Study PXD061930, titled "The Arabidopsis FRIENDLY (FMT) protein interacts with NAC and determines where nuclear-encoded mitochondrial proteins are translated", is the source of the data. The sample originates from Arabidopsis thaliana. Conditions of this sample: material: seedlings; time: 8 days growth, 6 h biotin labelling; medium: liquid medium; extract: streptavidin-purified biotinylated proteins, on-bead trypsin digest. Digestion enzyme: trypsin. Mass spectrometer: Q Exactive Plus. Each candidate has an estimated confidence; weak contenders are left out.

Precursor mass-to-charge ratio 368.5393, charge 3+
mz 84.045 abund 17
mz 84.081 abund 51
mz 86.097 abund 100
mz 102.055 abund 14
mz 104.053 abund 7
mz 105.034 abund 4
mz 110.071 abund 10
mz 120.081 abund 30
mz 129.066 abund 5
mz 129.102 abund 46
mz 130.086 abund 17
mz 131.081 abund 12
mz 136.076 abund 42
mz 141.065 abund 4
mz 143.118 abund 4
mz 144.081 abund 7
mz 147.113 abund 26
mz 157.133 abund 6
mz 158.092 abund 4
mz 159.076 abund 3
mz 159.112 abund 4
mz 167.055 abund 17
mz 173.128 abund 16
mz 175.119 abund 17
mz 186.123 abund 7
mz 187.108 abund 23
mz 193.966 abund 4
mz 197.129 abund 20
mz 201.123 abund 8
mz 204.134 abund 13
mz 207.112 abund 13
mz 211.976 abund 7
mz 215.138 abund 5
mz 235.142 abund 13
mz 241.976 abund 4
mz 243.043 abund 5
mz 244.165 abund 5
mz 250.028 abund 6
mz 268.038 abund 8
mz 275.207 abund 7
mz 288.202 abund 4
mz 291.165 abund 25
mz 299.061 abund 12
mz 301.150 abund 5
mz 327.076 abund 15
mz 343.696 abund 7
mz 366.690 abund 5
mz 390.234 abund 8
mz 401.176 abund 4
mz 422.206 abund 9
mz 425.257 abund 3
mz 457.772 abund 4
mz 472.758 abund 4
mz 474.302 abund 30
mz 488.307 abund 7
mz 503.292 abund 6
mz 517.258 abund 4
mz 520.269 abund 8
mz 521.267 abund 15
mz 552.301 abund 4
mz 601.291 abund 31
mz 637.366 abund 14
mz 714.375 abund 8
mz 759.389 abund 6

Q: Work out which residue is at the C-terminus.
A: Lysine, written K.

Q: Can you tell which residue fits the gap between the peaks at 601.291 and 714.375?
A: The spacing of 113.084 matches leucine or isoleucine (L/I), whose residue mass is 113.084.

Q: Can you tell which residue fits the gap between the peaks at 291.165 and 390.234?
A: Gap 99.069: valine (V), residue mass 99.068.

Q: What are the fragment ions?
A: 147.113 y1 +K | 204.134 y2 +G | 291.165 y3 +S | 390.234 y4 +V | 201.123 b2 +SI | 601.291 b5 +RED | 301.150 b5^2 | 714.375 b6 +I | 129.102 y1-18 | 130.086 y1-17 | 186.123 y2-18 | 187.108 y2-17 | 173.128 a2 | 552.301 precursor^2 | 401.176 internal RED | 84.045 immonium E-18 | 84.081 immonium K-17 | 86.097 immonium L/I | 102.055 immonium E

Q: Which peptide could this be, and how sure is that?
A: SIREDIVSGK, very high